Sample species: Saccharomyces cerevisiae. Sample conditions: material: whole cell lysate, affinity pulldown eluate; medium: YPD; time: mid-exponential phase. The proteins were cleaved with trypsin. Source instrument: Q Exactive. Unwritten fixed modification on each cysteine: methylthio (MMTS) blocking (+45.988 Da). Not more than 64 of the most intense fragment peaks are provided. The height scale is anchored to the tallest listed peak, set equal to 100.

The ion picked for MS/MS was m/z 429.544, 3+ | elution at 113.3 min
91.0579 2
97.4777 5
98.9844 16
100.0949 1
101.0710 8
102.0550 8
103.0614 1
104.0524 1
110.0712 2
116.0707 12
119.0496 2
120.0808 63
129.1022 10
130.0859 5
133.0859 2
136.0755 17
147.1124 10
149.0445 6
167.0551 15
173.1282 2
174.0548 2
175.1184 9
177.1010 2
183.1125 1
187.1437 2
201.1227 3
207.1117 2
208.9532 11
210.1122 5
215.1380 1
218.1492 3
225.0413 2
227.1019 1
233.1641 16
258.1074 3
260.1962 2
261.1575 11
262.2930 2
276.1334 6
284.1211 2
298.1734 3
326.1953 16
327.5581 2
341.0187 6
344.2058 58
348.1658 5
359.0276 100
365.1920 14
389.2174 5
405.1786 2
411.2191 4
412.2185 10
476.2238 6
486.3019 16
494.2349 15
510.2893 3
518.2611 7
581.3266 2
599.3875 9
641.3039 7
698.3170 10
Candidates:
- IFQEAGFEW[Trp->Kynurenin]R, 90%
Molecular formula: C60H83N15O17 | Backbone bonds with an ion: 8 of 9 | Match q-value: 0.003 | Measured neutral mass: 1285.610 Da
Marked peaks:
immonium F: 120.08
a2: 233.16
y3: 494.23
y2: 365.19
b2: 261.16
y5: 698.32
y1: 175.12
immonium Q: 101.07
immonium E: 102.06
y4: 641.30
b4: 518.26
y3-H2O: 476.22
internal AGF: 276.13
b3: 389.22
y2-NH3: 348.17
internal EAG: 258.11
internal FQE: 405.18